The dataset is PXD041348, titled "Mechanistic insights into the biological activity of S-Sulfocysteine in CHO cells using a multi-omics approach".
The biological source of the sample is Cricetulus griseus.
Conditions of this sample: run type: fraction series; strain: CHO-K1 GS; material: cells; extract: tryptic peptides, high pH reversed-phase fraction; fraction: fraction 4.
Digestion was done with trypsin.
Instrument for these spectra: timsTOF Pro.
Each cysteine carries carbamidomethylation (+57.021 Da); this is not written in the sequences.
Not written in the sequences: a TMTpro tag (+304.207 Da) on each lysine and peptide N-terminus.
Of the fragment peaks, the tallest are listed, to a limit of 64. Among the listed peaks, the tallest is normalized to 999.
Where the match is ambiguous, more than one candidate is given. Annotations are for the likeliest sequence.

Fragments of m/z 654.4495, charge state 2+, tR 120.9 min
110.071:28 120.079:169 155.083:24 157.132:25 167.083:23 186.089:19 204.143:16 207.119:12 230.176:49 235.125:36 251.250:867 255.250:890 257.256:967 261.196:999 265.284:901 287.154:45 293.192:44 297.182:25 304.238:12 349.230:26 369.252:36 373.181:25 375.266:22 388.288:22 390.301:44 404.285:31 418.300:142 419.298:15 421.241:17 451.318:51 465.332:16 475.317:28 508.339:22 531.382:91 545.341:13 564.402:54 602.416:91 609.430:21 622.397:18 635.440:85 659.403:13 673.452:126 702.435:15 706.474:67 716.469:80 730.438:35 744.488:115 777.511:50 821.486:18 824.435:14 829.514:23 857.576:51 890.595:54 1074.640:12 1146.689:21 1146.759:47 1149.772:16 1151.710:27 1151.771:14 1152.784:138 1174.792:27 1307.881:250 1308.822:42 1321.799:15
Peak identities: 451.318: y1 +K | 564.402: y2 +L | 635.440: y3 +A | 706.474: y4 +A | 777.511: y5 +A | 890.595: y6 +L | 418.300: b1 +L | 531.382: b2 +L | 602.416: b3 +A | 673.452: b4 +A | 744.488: b5 +A | 857.576: b6 +L | 390.301: a1 | 1307.881: prec
Proposed sequence: LLAAALK, probable, 90%
Modifications: only the fixed ones | Chemical formula: C49[13C]14H112N10[15N]4O14 | Theoretical neutral mass: 1306.8834 Da | Backbone bonds with an ion: 6 of 6 | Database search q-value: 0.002 | Measured neutral mass: 1306.884 Da